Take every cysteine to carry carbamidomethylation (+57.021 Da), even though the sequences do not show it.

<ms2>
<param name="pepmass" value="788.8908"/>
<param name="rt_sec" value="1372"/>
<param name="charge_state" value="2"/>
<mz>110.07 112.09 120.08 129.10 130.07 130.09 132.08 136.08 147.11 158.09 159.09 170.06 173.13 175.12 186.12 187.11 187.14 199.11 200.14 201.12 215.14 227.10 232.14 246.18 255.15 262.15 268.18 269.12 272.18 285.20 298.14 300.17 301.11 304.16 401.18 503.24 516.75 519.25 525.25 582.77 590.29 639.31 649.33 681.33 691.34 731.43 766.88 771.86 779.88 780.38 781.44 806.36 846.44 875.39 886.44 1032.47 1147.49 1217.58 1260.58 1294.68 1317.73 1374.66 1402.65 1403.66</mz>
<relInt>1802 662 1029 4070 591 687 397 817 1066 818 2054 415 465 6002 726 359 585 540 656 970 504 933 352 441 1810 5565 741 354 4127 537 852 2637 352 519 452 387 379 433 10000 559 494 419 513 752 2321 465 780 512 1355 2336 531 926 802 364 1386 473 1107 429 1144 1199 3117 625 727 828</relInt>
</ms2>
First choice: WLIDSRDTATNER
Conf.: 0.99
Monoisotopic mass: 1575.7641 Da
Precursor neutral mass: 1575.767 Da
Peak annotations: 525.25 = y(9)^2+, 175.12 = y(1), 272.18 = a(2), 300.17 = b(2), 780.38 = prec-NH3^2+, 691.34 = y(6), 159.09 = imm(W), 886.44 = b(7), 779.88 = prec-H2O^2+, 1260.58 = y(11)-NH3, 1147.49 = y(10)-NH3, 806.36 = y(7), 1403.66 = b(12) isotope, 158.09 = y(1)-NH3, 1402.65 = b(12), 112.09 = imm(R-NH3), 1374.66 = a(12), 582.77 = y(10)^2+, 304.16 = y(2), 590.29 = y(5), 1032.47 = y(9)-NH3, 401.18 = y(3)-NH3, 519.25 = y(4), 639.31 = y(11)^2+

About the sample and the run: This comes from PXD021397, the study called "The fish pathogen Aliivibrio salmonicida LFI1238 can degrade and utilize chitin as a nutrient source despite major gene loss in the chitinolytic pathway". The sample material stems from Aliivibrio salmonicida LFI1238. Sample conditions: strain: LFI1238; medium: minimal medium with 1% beta-chitin as sole carbon source; time: mid-exponential phase. Digestion: trypsin. These are HCD spectra acquired on Q Exactive.